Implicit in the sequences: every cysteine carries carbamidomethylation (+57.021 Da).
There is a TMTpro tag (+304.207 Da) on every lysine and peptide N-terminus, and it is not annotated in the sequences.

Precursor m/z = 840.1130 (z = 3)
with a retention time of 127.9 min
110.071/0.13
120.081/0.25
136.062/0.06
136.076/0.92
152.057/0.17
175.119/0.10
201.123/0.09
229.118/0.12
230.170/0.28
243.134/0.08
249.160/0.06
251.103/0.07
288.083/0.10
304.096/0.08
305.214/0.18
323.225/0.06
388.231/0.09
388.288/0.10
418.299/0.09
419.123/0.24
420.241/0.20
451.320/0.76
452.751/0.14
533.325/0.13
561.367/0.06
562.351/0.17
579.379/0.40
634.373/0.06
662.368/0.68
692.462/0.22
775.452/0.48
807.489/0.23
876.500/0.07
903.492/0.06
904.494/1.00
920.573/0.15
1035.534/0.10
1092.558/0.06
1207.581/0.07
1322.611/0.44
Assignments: 904.49 is b5, 136.08 is imm. Y, 451.32 is y1, 662.37 is b3, 775.45 is b4, 1322.61 is b9, 579.38 is y2, 419.12 is internal MGDD, 807.49 is y4, 692.46 is y3, 420.24 is b1, 305.21 is whole tag, 562.35 is y2-NH3, 920.57 is y5, 533.33 is b2, 229.12 is internal LD, 288.08 is internal GDD, 1035.53 is b6, 201.12 is internal LD-CO, 304.10 is internal MGD, 243.13 is internal LE, 1207.58 is b8, 876.50 is a5, 634.37 is a3, 561.37 is y2-H2O, 1092.56 is b7
Candidate sequences:
1. DLELEMGDDYILDLQK [0.99]
Mods: only the fixed ones; Calculated mass: 2517.3170 Da; Error: +0.1 ppm; Explained intensity: 81%; Bonds covered: 14 of 15; Protein match: GTP-binding protein 4 (GTPBP4, Q9BZE4); Residues: 400-415; Measured neutral mass: 2517.317 Da

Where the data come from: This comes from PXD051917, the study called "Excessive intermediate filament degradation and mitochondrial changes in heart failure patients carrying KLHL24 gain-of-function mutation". Taxonomy: Homo sapiens. Proteins were subjected to digestion with trypsin. Fragmentation: HCD; instrument: Orbitrap Exploris 480.